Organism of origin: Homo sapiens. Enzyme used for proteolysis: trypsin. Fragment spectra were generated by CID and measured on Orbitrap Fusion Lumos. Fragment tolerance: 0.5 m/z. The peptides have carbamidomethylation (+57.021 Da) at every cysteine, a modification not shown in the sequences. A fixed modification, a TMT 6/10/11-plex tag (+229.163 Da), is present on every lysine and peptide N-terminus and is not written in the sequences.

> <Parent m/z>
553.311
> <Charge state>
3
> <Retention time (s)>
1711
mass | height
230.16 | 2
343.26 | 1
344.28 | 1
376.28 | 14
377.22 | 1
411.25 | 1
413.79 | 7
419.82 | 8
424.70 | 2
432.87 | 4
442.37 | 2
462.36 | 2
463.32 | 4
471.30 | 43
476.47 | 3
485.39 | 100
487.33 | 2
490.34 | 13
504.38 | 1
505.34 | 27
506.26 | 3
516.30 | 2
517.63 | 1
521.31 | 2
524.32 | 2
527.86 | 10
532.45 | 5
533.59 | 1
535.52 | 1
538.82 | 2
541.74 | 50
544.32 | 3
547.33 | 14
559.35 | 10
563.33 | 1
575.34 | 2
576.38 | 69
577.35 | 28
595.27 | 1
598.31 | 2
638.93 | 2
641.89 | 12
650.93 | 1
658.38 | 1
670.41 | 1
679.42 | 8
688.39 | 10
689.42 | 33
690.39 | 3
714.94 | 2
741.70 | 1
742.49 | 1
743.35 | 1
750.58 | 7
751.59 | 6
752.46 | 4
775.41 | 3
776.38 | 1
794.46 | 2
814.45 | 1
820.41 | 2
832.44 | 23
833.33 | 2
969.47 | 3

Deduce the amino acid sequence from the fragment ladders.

Precursor record: m/z 553.311 | charge 3+ | neutral mass 1656.911 Da.

y series | from C-terminus | start H2O + H+ (19.018):
y1 376.28: +357.26 = K(+229.16)
y2 505.34: +129.06 = E
y3 576.38: +71.04 = A
y4 689.42: +113.04 = L/I
Intact peptide (MH+) less the final y ion: 968.50 = an unresolved gap

Beginning at a proton (1.007), read the b ions from the N-terminus:
b(n) 559.35: +558.34 = an unresolved gap
b(n) 688.39: +129.04 = E
b(n) 775.41: +87.02 = S
b(n) 832.44: +57.03 = G
b(n) 969.47: +137.03 = H

Together the steps give [558.34]ESGHLAEK, with each open stretch written as its mass. I and L are not distinguished.

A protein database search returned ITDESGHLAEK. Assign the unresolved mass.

(tmt)-ITD accounts for the 558.34 gap (calc. 558.322).
The peptide's calculated mass is 1656.909 Da.

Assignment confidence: very strong
Labelled peaks:
- 376.28: y1
- 377.22: y1 13C
- 413.79: y5(2+)
- 442.37: y6(2+)
- 485.39: b7(2+)
- 487.33: y2-H2O
- 505.34: y2
- 506.26: y2 13C
- 541.74: b8(2+)
- 547.33: prec-H2O(3+)
- 559.35: b3
- 576.38: y3
- 641.89: b10(2+)
- 688.39: b4
- 689.42: y4
- 690.39: y4 13C
- 775.41: b5
- 776.38: b5 13C
- 832.44: b6
- 833.33: b6 13C
- 969.47: b7